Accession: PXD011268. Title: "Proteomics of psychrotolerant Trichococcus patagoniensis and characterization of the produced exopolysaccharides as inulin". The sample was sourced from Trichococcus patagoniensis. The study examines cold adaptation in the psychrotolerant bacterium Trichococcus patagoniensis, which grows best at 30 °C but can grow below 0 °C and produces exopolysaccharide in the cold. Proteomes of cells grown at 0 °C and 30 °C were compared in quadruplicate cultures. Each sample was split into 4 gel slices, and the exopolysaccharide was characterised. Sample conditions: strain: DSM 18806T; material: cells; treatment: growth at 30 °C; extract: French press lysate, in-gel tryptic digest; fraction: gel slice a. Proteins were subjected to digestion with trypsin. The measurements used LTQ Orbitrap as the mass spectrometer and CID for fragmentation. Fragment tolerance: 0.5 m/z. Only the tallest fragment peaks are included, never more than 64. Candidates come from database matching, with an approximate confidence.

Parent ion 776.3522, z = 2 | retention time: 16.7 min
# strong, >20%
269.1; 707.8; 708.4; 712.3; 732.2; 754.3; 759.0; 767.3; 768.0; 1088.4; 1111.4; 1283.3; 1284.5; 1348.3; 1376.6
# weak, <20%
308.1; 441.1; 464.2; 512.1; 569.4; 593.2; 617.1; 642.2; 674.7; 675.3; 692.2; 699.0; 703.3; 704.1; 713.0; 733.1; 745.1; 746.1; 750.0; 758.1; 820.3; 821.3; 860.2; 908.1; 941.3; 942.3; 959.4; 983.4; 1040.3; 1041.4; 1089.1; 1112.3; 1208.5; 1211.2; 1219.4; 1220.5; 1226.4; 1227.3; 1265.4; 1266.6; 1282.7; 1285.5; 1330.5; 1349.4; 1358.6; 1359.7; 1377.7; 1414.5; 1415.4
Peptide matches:
  HMGDAGYKVEMEGK [confident]
Modified residues: none; Formula: C65H102N18O22S2; Monoisotopic mass: 1550.6857 Da; Precursor mass error: +2.6 ppm; Bond coverage: 13 of 13; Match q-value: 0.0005
Peak labels:
  464.2 y(4)+
  593.2 y(5)+ +E
  692.2 y(6)+ +V
  820.3 y(7)+ +K
  983.4 y(8)+ +Y
  1040.3 y(9)+ +G
  1111.4 y(10)+ +A
  1226.4 y(11)+ +D
  1283.3 y(12)+ +G
  642.2 y(12)++
  1414.5 y(13)+ +M
  707.8 y(13)++
  269.1 b(2)+ +HM
  441.1 b(4)+ +GD
  512.1 b(5)+ +A
  732.2 b(7)+ +GY
  860.2 b(8)+ +K
  959.4 b(9)+ +V
  1088.4 b(10)+ +E
  1219.4 b(11)+ +M
  1348.3 b(12)+ +E
  674.7 b(12)++
  703.3 b(13)++ +G
  1208.5 y(11)-H2O+
  308.1 b(3)-H2O+
  941.3 b(9)-H2O+
  1330.5 b(12)-H2O+
  767.3 precursor-H2O++
  733.1 b(7)+ isotope
  821.3 y(7)+ isotope
  1041.4 y(9)+ isotope
  1112.3 y(10)+ isotope
  1220.5 b(11)+ isotope
  1227.3 y(11)+ isotope
  1284.5 y(12)+ isotope
  1349.4 b(12)+ isotope
  1415.4 y(13)+ isotope